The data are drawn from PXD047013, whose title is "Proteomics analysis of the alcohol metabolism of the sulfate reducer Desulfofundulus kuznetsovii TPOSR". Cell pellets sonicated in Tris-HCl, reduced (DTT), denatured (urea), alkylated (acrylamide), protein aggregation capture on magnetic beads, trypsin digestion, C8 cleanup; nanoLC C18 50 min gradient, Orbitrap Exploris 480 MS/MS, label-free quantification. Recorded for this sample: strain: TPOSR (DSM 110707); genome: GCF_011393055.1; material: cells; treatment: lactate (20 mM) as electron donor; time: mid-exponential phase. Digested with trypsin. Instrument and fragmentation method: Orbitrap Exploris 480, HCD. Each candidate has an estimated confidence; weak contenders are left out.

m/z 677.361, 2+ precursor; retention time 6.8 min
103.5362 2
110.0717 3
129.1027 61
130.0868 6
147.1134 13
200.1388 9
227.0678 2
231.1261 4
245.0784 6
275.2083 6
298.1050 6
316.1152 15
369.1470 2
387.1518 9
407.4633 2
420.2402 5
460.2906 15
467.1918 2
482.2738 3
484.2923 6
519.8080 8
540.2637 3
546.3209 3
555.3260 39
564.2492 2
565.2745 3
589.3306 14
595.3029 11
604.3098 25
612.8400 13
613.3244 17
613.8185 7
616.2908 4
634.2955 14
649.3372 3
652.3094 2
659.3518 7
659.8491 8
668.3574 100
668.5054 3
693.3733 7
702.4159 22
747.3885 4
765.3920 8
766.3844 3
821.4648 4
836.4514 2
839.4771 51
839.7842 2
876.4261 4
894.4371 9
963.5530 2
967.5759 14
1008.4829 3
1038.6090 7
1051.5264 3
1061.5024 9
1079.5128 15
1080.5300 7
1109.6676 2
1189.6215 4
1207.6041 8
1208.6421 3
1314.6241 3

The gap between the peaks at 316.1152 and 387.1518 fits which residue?
The spacing comes out at 71.0366. That corresponds to alanine (A), residue mass 71.0371.

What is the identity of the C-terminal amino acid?
Lysine, K.

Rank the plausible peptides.
EDAAKHLEGGAKK (confidence 99%)

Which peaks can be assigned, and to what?
prec-H2O^2 (668.3574) | y1-H2O (129.1027) | y8 (839.4771) | y11^2 (555.3260) | b12^2 (604.3098) | y7 (702.4159) | y5 (460.2906) | b11 (1079.5128) | b3 (316.1152) | y9 (967.5759) | y6 (589.3306) | b6-H2O (634.2955) | y1 (147.1134) | y12^2 (612.8400) | b12-H2O^2 (595.3029) | b11-H2O (1061.5024) | int. AK (200.1388) | b8 (894.4371) | b4 (387.1518) | b12 (1207.6041) | b7 (765.3920) | y10^2 (519.8080) | y10 (1038.6090) | b2 (245.0784) | y2 (275.2083) | b3-H2O (298.1050) | y9^2 (484.2923) | y1-NH3 (130.0868) | y8^2 (420.2402) | b7-H2O (747.3885) | b8-H2O (876.4261) | y8-H2O (821.4648) | b11^2 (540.2637) | b10 (1008.4829) | y11-H2O^2 (546.3209) | a11 (1051.5264) | immonium H (110.0717) | b2-H2O (227.0678) | b6 (652.3094) | b4-H2O (369.1470)

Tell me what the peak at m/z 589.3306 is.
You are looking at y6 at m/z 589.3306, which corresponds to the last 6 residues (EGGAKK), charge 1+.

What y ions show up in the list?
y1, y2, y5, y6, y7, y8, y9, y10, y11 and y12.

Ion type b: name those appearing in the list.
b2, b3, b4, b6, b7, b8, b10, b11 and b12.

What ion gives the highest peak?
It is prec-H2O^2 at m/z 668.3574: the whole peptide after loss of water.